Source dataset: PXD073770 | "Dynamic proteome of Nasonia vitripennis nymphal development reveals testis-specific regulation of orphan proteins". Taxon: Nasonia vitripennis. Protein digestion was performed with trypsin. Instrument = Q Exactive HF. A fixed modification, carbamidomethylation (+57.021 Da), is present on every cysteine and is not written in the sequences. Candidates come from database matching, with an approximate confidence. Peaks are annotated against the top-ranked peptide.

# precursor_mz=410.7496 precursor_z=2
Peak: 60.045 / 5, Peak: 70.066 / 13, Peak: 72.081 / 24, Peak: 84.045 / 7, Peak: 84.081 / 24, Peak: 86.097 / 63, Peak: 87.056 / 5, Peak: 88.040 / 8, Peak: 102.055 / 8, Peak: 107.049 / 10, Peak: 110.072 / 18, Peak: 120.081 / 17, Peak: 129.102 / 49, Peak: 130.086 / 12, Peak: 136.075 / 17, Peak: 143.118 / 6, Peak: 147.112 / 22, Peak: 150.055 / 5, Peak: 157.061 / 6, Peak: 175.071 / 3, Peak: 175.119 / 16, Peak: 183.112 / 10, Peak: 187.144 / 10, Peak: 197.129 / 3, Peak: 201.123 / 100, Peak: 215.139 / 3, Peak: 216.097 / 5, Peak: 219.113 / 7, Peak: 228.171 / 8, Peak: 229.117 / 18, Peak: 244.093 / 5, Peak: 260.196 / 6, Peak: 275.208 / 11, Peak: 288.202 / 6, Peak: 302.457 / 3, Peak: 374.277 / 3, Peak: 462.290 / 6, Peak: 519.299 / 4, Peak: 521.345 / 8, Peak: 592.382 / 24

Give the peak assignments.
72.08 (immonium V) | 84.08 (immonium K-NH3) | 86.10 (immonium L/I) | 88.04 (a1) | 120.08 (immonium F) | 129.10 (y1-H2O) | 130.09 (y1-NH3) | 147.11 (y1) | 201.12 (a2) | 219.11 (internal AF) | 228.17 (internal VK) | 229.12 (b2) | 275.21 (y2) | 374.28 (y3) | 521.35 (y4) | 592.38 (y5)

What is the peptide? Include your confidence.
1) DIAFVKK	near certain

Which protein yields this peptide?
PCI domain-containing protein (100115735, A0A7M7LV30), residues 224 to 230.

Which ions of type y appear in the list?
y1, y2, y3, y4 and y5.